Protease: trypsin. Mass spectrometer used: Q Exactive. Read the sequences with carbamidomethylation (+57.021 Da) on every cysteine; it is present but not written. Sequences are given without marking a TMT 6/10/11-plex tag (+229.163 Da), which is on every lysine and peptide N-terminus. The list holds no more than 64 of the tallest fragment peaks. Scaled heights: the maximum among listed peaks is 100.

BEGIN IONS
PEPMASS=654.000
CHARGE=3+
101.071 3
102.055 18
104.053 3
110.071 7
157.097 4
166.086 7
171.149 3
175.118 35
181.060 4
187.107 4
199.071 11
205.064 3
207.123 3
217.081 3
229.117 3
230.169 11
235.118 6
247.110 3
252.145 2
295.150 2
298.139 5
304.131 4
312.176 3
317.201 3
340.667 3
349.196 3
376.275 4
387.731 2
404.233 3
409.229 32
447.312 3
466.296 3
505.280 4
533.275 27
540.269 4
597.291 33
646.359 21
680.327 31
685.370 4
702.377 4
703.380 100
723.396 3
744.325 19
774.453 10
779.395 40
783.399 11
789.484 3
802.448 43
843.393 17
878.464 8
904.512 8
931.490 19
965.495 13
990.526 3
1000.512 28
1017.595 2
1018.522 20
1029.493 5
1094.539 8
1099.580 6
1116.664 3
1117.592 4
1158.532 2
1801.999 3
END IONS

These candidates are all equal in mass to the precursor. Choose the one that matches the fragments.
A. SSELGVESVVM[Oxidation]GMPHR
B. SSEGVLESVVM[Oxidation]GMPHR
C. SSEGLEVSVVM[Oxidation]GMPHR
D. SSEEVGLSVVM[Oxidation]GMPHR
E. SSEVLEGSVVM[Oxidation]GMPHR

Which one? A, SSELGVESVVM[Oxidation]GMPHR. The counts of b and y ions that match are 18 for A, 16 for B, 15 for C, 14 for D and 14 for E.

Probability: 99%
Annotated peaks:
Imm-E: 102.055
Imm-M: 104.053
Imm-H: 110.071
int(GV): 157.097
y1: 175.118
int(SV): 187.107
int(SE-H2O): 199.071
int(M[Oxidation]G): 205.064
int(PH-CO): 207.123
int(SE): 217.081
int(VE): 229.117
whole tag: 230.169
int(PH): 235.118
int(VM[Oxidation]): 247.110
y2-NH3: 295.150
int(VM[Oxidation]G): 304.131
y2: 312.176
b1: 317.201
b2: 404.233
y3: 409.229
a3: 505.280
b3: 533.275
y4: 540.269
y5: 597.291
b4: 646.359
y6-CH4SO: 680.327
b5-H2O: 685.370
b5: 703.380
y6: 744.325
a6: 774.453
y7-CH4SO: 779.395
b6: 802.448
y7: 843.393
y8-CH4SO: 878.464
b7: 931.490
y9-CH4SO: 965.495
a8: 990.526
b8-H2O: 1000.512
b8: 1018.522
y9: 1029.493
y10-CH4SO: 1094.539
b9-H2O: 1099.580
b9: 1117.592
y10: 1158.532